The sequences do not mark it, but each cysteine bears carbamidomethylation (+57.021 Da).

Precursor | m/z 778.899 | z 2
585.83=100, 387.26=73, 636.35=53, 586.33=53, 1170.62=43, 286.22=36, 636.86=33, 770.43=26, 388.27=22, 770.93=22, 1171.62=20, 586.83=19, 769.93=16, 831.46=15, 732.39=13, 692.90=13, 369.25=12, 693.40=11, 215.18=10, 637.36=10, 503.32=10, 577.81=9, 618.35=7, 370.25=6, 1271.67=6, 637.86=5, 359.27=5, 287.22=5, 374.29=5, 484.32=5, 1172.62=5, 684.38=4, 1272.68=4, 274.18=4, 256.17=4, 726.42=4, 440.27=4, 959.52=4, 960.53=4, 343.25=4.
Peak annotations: {"374.29": "y3", "503.32": "y4", "618.35": "y5", "732.39": "y6", "831.46": "y7", "959.52": "y8", "1170.62": "y10", "585.83": "y10++", "1271.67": "y11", "636.35": "y11++", "692.90": "y12++", "286.22": "b3", "387.26": "b4", "484.32": "b5", "726.42": "b7", "369.25": "b4-H2O", "359.27": "a4", "769.93": "precursor-H2O++", "388.27": "b4 M+1", "1171.62": "y10 M+1", "1272.68": "y11 M+1"}
First choice: TALTPNQVNDELNK
Chance of being right: 0.99
Alternative assignments: -
Formula: C65H109N19O25 | Calculated monoisotopic mass: 1555.7842 Da | Intensity explained: 66% | Backbone bonds with an ion: 10 of 13 | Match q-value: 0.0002 | Species: Saccharomyces cerevisiae | Stretches of unproven order: T1-A2, L12-K14

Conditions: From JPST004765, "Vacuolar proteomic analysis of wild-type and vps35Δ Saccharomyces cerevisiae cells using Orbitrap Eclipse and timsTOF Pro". This sample is of Saccharomyces cerevisiae origin. Protease used: trypsin. Fragment masses are of low resolution, good to about 0.5 m/z.